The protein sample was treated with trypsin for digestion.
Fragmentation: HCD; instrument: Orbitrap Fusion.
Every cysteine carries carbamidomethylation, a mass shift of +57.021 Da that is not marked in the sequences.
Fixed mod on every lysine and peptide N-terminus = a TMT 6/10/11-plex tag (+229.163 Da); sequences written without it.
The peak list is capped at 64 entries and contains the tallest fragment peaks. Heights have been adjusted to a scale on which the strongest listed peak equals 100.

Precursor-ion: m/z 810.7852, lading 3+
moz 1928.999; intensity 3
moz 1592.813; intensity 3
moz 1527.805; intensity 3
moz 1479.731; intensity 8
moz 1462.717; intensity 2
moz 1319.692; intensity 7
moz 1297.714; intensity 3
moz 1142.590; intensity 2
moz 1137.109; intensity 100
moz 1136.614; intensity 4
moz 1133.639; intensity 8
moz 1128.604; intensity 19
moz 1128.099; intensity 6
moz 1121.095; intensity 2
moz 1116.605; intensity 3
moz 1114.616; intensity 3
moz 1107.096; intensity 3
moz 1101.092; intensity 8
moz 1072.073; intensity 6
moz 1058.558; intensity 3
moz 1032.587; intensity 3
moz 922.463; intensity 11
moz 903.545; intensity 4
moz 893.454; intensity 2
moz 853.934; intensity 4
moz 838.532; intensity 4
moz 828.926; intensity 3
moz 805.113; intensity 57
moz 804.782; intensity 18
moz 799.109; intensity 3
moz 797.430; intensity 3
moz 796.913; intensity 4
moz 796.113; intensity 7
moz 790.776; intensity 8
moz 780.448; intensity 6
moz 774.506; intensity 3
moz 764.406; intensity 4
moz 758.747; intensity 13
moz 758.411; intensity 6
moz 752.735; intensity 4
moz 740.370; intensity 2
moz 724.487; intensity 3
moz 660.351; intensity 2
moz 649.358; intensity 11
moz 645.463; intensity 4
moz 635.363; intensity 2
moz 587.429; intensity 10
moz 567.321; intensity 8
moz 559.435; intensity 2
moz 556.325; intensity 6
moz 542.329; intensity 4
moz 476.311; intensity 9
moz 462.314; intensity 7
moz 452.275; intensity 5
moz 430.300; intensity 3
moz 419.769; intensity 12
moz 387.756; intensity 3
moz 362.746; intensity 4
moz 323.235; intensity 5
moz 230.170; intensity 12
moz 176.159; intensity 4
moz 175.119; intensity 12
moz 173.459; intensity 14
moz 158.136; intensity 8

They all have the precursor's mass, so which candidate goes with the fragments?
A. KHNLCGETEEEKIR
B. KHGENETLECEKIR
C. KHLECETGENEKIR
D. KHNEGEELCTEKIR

Candidate A. How many b and y ions match? 33 for A, 14 for B, 14 for C and 18 for D.

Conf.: almost certain
What each peak is:
ion	m/z
p-NH3+++	805.113
b13++	1128.604
p-H2O+++	804.782
tag ion	230.170
y1	175.119
b3++	419.769
y13++	922.463
b7++	649.358
b1	587.429
b4++	476.311
y7	1133.639
y7++	567.321
y10	1479.731
y9	1319.692
b5++	556.325
b12++	1072.073
y3++	323.235
y5++	452.275
y12++	853.934
b2++	362.746
y11++	796.913
y3	645.463
b3	838.532
y5	903.545
b9++	764.406
b10++	828.926
b7	1297.714
y4++	387.756
y11	1592.813
y4	774.506
b2	724.487
b9	1527.805
y6	1032.587
y7-NH3	1116.605
b11++	893.454
y9++	660.351
y10-NH3	1462.717
a1	559.435
y10++	740.370